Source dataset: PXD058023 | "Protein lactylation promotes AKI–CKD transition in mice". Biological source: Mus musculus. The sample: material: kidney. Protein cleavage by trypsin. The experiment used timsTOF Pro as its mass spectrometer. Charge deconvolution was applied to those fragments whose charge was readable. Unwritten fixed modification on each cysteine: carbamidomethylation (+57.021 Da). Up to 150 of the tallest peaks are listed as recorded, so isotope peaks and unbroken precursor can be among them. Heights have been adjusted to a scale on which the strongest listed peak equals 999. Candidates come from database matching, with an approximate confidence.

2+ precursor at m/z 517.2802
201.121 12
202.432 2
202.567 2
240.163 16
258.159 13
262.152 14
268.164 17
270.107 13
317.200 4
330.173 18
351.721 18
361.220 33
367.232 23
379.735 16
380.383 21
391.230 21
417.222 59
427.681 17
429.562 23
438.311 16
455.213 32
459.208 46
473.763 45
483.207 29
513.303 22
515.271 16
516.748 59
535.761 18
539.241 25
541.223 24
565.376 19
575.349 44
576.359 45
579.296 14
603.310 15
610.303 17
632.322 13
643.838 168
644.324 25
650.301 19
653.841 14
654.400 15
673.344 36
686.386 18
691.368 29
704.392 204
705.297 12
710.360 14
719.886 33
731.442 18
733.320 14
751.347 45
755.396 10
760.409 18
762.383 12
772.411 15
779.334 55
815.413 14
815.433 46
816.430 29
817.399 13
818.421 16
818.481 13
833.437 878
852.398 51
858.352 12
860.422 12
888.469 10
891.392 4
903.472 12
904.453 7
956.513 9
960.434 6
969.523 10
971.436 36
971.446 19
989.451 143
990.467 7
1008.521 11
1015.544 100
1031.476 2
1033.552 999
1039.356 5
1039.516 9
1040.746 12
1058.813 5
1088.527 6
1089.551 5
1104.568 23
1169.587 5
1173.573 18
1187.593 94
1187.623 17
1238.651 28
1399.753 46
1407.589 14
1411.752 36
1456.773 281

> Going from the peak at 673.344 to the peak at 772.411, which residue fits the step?
The peaks are 99.067 apart, matching valine (V) with residue mass 99.068.

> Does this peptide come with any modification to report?
Yes. Reportable: hydroxyisobutyrylation on K5.

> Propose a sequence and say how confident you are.
SLEEK(hib)VSR - probable

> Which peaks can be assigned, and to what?
262.152 [y2], 361.220 [y3], 575.349 [y4], 704.392 [y5], 833.437 [y6], 417.222 [y6 2+], 473.763 [y7 2+], 201.121 [b2], 459.208 [b4], 673.344 [b5], 772.411 [b6], 686.386 [y5-H2O], 815.433 [y6-H2O], 1033.552 [prec], 816.430 [y6-H2O isotope]